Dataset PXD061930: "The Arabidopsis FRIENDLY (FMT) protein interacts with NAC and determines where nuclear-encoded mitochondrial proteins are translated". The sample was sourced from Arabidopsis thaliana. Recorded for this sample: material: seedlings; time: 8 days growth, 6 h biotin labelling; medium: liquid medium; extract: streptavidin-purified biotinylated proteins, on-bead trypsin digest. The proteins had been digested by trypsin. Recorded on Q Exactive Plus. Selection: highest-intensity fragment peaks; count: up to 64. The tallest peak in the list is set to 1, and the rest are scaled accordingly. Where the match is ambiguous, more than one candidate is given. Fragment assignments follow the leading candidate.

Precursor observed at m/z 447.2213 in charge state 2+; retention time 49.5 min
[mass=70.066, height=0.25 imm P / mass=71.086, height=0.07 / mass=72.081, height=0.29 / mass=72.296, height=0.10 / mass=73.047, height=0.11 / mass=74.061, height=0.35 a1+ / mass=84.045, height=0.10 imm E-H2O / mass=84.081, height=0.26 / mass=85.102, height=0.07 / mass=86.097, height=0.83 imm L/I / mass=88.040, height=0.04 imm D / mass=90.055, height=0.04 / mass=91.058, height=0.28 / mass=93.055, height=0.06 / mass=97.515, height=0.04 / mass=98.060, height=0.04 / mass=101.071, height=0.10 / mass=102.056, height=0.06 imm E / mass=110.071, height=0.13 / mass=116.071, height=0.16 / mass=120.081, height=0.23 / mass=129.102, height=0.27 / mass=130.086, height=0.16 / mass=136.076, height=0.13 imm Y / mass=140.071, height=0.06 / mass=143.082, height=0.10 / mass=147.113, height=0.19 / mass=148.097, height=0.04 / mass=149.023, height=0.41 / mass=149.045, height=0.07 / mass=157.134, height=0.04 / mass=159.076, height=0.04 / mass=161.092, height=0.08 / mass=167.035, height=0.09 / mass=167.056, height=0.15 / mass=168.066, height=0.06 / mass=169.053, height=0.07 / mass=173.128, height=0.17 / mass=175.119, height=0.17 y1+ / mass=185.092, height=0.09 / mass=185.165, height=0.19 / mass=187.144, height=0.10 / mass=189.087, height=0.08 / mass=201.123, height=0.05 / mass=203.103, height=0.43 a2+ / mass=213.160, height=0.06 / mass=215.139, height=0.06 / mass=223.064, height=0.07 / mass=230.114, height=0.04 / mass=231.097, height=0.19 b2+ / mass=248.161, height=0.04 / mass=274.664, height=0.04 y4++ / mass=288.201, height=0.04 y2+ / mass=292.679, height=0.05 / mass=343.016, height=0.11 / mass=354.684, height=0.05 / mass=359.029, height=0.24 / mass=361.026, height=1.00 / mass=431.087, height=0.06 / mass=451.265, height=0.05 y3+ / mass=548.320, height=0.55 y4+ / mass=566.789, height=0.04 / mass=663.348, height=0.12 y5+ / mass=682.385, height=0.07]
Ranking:
1. TEDPYLR (99%)
Mods: none | Theoretical neutral mass: 892.4290 Da | Backbone bonds with an ion: 5 of 6 | Residues the ladder does not order: T1-E2